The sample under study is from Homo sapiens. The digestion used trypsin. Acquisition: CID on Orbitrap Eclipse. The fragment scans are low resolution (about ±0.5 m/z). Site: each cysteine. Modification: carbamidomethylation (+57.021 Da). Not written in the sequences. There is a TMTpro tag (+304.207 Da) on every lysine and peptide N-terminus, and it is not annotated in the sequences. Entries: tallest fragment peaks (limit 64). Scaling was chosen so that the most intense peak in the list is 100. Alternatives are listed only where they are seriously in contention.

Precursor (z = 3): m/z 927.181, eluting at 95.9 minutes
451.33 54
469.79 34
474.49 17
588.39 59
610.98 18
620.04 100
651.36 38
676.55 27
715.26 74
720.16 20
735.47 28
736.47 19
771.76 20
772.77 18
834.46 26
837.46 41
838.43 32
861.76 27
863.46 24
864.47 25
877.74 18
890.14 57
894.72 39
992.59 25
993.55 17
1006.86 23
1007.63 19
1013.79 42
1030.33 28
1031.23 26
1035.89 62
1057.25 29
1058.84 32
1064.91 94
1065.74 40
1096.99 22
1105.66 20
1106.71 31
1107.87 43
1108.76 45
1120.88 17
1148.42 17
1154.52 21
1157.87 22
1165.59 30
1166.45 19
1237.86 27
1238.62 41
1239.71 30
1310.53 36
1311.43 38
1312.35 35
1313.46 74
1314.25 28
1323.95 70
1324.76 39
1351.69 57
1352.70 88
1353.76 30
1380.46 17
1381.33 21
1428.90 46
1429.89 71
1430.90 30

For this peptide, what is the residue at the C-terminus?
Lysine [K].

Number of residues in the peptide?
Residues: 19.

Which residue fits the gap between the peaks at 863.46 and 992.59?
Observed 129.13, residue mass 129.04, matched to glutamate (E).

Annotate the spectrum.
620.04	b9^2
715.26	y9^2
588.39	y2
1351.69	b10
451.33	y1
1428.90	y9
1238.62	b9
837.46	b5
894.72	b14^2
651.36	b3
1239.71	b9 M+1
1165.59	b18^2
735.47	y3
676.55	b10^2
992.59	y5
863.46	y4
1096.99	b17^2
1105.66	y6
771.76	y10^2
610.98	b9-18^2
993.55	y5 M+1

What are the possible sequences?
{"ACDSVTSNVLPLLLEQFHK": 0.99}